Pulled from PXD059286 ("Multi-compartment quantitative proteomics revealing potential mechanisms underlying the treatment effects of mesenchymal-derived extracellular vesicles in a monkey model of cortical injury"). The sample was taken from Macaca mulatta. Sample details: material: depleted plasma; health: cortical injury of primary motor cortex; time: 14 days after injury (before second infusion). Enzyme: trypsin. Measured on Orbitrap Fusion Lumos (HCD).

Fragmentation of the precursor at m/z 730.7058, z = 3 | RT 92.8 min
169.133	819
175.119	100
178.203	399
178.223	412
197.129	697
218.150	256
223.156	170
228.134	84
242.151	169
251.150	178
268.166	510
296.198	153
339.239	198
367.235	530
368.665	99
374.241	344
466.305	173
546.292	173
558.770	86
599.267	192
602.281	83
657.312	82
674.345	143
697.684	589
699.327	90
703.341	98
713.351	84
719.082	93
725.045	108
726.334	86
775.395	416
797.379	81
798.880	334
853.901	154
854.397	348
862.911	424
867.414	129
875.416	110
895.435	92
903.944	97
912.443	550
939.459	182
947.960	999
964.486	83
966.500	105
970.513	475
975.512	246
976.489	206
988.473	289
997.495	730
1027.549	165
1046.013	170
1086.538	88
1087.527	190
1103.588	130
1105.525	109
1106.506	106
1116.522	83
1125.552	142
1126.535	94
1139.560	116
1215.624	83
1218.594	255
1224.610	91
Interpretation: no confident match
Precursor neutral mass: 2189.096 Da